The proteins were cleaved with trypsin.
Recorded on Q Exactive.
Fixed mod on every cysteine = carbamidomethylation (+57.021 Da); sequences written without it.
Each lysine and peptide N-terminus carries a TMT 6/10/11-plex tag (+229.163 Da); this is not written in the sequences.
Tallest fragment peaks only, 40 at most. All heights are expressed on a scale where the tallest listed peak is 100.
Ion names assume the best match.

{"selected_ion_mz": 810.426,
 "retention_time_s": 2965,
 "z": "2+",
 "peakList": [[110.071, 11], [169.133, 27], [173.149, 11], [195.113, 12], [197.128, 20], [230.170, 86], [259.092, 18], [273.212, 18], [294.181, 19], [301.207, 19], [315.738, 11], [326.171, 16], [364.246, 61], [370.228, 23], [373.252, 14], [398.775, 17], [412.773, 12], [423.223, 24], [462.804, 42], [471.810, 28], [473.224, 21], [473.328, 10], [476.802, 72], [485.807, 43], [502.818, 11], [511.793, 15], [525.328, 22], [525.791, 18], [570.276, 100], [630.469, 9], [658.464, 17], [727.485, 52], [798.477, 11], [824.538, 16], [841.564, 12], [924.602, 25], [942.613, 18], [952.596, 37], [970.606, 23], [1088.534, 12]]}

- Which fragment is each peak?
  473.224 [y4] | 570.276 [y5 +P] | 301.207 [b1 +A] | 658.464 [b2 +K] | 525.791 [b5++ +S[Phospho]PQ] | 259.092 [y2-H2O] | 727.485 [b3-H3PO4] | 824.538 [b4-H3PO4] | 952.596 [b5-H3PO4] | 476.802 [b5-H3PO4++] | 525.328 [b6-H3PO4++] | 273.212 [a1] | 630.469 [a2] | 169.133 [internal PV-CO] | 195.113 [internal PP] | 197.128 [internal PV] | 294.181 [internal PPV] | 326.171 [internal PVE] | 423.223 [internal PPVE] | 230.170 [cleaved tag]

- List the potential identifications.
  AKS[Phospho]PQPPVEE
Confidence: 99%

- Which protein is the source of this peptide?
  Heterogeneous nuclear ribonucleoprotein U (HNRNPU, Q00839), residues 269 to 278.

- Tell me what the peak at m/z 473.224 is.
  The peak at m/z 473.224 comes from y4, that is, the last 4 residues (PVEE), charge 1+.